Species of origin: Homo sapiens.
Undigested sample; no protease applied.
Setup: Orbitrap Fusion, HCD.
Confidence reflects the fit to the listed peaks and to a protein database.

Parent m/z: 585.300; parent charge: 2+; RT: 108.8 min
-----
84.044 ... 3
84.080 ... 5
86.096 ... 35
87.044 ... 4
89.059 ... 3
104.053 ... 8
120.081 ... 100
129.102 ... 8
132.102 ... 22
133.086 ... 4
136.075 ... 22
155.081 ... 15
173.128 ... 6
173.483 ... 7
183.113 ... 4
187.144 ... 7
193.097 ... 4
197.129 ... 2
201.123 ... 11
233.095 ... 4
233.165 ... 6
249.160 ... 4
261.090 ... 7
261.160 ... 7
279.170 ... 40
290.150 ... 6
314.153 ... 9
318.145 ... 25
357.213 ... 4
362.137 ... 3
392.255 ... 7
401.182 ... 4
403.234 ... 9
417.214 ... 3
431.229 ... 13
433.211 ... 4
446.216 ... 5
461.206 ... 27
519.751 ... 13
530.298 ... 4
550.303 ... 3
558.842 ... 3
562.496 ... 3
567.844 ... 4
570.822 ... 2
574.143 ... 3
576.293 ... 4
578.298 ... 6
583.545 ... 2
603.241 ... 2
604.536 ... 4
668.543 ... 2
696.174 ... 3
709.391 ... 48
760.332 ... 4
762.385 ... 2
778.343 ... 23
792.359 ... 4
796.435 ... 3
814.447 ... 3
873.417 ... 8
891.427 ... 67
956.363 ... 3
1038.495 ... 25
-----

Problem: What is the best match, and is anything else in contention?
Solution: VTMEPGYLFL
Confidence: high

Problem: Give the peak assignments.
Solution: 84.04: immonium E-H2O; 86.10: immonium L/I; 104.05: immonium M; 120.08: immonium F; 132.10: y1; 136.08: immonium Y; 155.08: int. PG; 173.13: a2; 183.11: b2-H2O; 201.12: b2; 233.10: int. TM; 261.09: int. ME; 261.16: y2-H2O; 279.17: y2; 314.15: b3-H2O; 318.15: int. PGY; 362.14: int. TME; 392.26: y3; 431.23: int. PGYL; 433.21: a4; 461.21: b4; 576.29: prec-H2O++; 578.30: int. PGYLF; 709.39: y6; 760.33: b7-H2O; 778.34: b7; 873.42: b8-H2O; 891.43: b8; 1038.50: b9

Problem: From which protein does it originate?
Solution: Cleavage and polyadenylation specificity factor subunit 1 (CPSF1, Q10570), residues 375 to 384.

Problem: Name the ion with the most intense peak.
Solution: At m/z 120.081: immonium F, corresponding to the immonium ion of phenylalanine.

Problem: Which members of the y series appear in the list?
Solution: y1, y2, y3 and y6.